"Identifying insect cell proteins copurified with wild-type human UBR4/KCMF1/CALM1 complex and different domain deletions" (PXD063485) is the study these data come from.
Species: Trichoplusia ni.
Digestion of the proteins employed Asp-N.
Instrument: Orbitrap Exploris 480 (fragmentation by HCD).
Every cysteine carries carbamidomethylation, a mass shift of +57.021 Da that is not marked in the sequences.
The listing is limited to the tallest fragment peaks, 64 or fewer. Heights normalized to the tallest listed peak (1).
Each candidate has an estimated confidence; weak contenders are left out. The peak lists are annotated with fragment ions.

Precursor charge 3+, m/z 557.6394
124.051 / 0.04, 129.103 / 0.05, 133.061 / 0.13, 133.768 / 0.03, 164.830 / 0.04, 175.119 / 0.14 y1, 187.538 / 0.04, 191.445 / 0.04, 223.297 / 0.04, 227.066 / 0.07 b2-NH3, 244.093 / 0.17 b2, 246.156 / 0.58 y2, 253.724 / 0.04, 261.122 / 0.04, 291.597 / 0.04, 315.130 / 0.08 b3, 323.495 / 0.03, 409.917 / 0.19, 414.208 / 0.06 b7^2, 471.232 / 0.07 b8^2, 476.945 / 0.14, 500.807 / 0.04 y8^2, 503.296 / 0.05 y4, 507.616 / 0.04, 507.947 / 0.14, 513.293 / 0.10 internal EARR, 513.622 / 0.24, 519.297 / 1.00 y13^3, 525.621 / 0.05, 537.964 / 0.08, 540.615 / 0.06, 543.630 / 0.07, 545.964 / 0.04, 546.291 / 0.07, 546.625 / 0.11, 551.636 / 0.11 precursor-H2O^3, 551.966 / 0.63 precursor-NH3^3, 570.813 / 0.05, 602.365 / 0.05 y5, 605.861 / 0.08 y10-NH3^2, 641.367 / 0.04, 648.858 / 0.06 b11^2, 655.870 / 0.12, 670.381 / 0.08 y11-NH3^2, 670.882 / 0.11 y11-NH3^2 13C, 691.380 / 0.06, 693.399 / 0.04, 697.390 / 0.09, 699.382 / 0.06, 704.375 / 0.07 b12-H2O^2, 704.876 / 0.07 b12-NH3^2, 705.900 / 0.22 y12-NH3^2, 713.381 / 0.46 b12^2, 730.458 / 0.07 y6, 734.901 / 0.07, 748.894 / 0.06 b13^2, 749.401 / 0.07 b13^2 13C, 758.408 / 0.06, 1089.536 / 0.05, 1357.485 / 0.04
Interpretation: DQAEARRNKVKEAR - 0.99
Modified residues: none | Molecular formula: C67H119N27O23 | Backbone bonds with an ion: 11 of 13 | Order taken from the database: E4-R6